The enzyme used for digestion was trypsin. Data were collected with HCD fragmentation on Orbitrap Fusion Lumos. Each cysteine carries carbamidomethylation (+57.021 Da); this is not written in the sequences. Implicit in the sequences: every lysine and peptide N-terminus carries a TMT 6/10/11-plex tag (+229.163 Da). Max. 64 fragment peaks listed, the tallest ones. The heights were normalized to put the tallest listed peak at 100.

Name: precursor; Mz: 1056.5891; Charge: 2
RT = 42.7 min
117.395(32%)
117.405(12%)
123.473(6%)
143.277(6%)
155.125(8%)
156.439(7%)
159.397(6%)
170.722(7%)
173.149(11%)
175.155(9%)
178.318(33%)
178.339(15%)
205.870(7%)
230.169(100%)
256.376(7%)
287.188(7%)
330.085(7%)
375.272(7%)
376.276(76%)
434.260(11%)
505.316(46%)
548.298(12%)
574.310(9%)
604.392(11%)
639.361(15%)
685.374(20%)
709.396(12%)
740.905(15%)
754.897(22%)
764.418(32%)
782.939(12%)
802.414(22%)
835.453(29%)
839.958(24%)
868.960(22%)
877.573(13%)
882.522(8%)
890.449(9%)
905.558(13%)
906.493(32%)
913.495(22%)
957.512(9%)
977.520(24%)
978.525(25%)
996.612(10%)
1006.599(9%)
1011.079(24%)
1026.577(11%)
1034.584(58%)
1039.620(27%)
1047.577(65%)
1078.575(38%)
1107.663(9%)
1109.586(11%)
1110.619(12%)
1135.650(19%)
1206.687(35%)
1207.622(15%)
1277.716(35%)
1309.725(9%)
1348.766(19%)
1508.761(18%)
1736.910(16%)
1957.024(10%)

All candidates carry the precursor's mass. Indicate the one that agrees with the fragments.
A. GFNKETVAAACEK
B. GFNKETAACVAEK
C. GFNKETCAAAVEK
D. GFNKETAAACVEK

Option D: GFNKETAAACVEK.

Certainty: 99%
Peak annotations: intact tag = 230.169; b1 = 287.188; y1 = 376.276; b2 = 434.260; y2 = 505.316; b3 = 548.298; y3 = 604.392; b8^2 = 639.361; b10^2 = 754.897; y4 = 764.418; y10^2 = 782.939; y5 = 835.453; y11^2 = 839.958; b12^2 = 868.960; b4 = 905.558; y6 = 906.493; y12^2 = 913.495; y7 = 977.520; y7 isotope = 978.525; b5 = 1034.584; parent-H2O^2 = 1047.577; y8 = 1078.575; b6 = 1135.650; b7 = 1206.687; y9 = 1207.622; b8 = 1277.716; b9 = 1348.766; b12 = 1736.910